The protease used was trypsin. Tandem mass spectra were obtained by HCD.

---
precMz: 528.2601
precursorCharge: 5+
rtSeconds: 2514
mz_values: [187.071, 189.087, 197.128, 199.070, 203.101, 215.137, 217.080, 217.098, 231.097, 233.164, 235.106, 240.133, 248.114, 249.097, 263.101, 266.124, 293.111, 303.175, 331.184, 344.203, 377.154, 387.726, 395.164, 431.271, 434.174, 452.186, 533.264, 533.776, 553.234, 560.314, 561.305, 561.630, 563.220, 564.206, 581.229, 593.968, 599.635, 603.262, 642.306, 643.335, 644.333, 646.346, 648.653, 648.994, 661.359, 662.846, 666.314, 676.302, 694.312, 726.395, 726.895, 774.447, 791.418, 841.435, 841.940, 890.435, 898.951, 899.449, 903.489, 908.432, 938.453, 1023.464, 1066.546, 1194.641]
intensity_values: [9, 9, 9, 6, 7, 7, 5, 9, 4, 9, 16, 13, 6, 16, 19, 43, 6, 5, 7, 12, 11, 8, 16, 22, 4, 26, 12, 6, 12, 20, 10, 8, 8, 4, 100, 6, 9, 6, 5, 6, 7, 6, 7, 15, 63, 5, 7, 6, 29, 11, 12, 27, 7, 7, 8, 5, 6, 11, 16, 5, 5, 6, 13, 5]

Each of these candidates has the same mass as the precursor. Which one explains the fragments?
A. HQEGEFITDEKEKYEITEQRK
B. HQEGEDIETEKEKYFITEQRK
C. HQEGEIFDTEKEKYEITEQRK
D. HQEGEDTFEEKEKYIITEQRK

C, which is HQEGEIFDTEKEKYEITEQRK. Matched b and y ions per candidate: 17 for A, 10 for B, 20 for C and 10 for D.

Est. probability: 99%
Peak assignments: y3 (431.27), y4 (560.31), y5 (661.36), y5++ (331.18), y6 (774.45), y6++ (387.73), y7 (903.49), y8 (1066.55), y8++ (533.78), y9 (1194.64), y11++ (726.40), y13++ (841.44), y14++ (898.95), y14+++ (599.64), y15+++ (648.65), b2 (266.12), b3 (395.16), b4 (452.19), b5 (581.23), b6 (694.31), y5-NH3 (644.33), y14-NH3++ (890.44), b2-H2O (248.11), b2-NH3 (249.10), b3-H2O (377.15), b4-H2O (434.17), b5-H2O (563.22), b5-NH3 (564.21), b6-H2O (676.30), a5 (553.23), a6 (666.31), internal EG (187.07), internal DT-CO (189.09), internal IT-H2O (197.13), internal DT-H2O (199.07), internal TE-CO (203.10), internal IT (215.14), internal DT (217.08), internal TE (231.10), internal FD-CO (235.11), internal FD (263.10), internal YE (293.11), y15+++ iso1 (648.99), y11++ iso1 (726.90), y13++ iso1 (841.94), y14++ iso1 (899.45)